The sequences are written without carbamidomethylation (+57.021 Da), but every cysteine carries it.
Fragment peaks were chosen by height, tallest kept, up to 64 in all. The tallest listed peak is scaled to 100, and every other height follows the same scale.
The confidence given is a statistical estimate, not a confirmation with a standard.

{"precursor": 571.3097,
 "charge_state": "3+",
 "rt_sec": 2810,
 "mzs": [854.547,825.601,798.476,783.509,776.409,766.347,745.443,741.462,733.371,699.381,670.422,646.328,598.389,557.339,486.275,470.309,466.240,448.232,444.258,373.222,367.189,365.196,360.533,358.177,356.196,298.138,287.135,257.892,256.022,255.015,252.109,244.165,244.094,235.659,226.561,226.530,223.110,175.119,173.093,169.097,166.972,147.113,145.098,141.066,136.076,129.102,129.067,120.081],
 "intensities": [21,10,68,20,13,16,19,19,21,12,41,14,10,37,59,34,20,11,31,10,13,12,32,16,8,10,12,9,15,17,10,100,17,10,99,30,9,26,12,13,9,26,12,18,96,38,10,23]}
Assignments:
y1 +R: 175.119
y4 +PVV: 470.309
y4^2+: 235.659
y7 +GLT: 741.462
y8 +G: 798.476
b2 +HN: 252.109
b3 +I: 365.196
b4 +T: 466.240
b4-H2O: 448.232
b6-H2O: 646.328
b7-H2O: 733.371
b7-H2O^2+: 367.189
Y immonium: 136.076
Rank 1: HNITPTSYGGLTPVVR, 90%
Modified residues: none; Molecular formula: C76H122N22O23; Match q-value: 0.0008; Measured neutral mass: 1710.907 Da; Residues the ladder does not order: H1-N2, P5-Y8, G10-T12, P13-V15
Further peaks fit a co-eluting peptide: GTQALILAPTR/2 at m/z 570.84, with b3 287.135, y3 373.222, y4 444.258, y5 557.339, y6 670.422, y7 783.509, y8 854.547

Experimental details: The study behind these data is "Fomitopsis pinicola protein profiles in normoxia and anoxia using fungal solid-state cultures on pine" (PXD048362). Sample origin: Fomitopsis pinicola. Protein cleavage by trypsin. Acquired on Orbitrap Exploris 480.